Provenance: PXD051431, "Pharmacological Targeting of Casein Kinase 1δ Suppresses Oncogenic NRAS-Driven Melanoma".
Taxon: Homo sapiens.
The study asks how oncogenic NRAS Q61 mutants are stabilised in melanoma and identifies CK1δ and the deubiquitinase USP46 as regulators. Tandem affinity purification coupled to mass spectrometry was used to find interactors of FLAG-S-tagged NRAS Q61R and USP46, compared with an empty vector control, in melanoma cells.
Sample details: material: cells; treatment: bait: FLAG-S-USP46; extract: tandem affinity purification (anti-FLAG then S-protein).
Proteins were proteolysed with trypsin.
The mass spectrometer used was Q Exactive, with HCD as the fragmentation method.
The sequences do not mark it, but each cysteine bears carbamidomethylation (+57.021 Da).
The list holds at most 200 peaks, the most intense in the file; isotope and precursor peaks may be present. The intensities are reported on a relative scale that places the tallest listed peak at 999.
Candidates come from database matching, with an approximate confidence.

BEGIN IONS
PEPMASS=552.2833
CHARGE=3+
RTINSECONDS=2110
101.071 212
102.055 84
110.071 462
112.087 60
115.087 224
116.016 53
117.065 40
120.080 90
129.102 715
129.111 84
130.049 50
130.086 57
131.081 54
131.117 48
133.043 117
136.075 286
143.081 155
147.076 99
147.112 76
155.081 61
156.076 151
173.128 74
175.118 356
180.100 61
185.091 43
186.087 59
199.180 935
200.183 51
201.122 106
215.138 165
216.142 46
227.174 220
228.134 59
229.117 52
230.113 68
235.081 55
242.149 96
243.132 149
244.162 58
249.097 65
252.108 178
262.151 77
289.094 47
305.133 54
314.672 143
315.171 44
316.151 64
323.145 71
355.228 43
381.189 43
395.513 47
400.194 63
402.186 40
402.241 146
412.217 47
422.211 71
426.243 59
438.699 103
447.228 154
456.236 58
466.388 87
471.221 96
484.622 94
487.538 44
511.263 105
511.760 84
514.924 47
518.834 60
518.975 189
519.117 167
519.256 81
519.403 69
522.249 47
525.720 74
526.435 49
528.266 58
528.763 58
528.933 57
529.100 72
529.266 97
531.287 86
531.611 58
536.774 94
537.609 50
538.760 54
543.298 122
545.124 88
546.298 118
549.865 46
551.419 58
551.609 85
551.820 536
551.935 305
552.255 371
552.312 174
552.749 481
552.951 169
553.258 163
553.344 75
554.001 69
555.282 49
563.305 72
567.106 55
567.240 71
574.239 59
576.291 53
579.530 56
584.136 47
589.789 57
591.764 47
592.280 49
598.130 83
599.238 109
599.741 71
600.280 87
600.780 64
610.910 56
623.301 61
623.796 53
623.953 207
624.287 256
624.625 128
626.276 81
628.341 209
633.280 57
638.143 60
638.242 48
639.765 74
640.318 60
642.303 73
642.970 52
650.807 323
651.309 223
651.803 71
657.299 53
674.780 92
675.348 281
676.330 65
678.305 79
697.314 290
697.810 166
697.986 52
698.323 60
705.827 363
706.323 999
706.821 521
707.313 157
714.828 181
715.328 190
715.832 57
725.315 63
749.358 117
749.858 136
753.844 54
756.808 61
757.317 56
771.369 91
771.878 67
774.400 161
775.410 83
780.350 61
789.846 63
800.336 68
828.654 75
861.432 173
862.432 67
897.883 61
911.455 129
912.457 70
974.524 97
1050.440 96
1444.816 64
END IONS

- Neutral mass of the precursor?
  The neutral mass is 1653.828 Da, from (m/z − 1.00728) × 3.

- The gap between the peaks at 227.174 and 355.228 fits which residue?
  The separation is 128.054, consistent with glutamine (Q) at residue mass 128.059.

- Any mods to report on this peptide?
  No modifications to list.

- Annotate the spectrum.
  y1 +R 175.118, y2 +S 262.151, y4 +NA 447.228, y5 +V 546.298, y6 +E 675.348, y7 +V 774.400, y8 +H 911.455, y8^2 456.236, y10^2 +CQ 600.280, y11^2 +T 650.807, y12^2 +Q 714.828, y13^2 +I 771.369, b2 +LI 227.174, b3 +Q 355.228, b9^2 555.282, y5-17 529.266, y9-18^2 511.263, y10-17^2 591.764, y12-18^2 705.827, y12-17^2 706.323, a2 199.180, imm Q 101.071, imm E 102.055, imm H 110.071, imm R-17 112.087, imm C(cam) 133.043, a2 iso1 200.183, y10^2 iso1 600.780, y11^2 iso1 651.309, y12-17^2 iso1 706.821, y12^2 iso1 715.328, y12^2 iso2 715.832, y7 iso1 775.410, y8 iso1 912.457

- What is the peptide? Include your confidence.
    LIQTCQHVEVNASR [secure]

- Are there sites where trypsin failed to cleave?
  Missed sites: 0.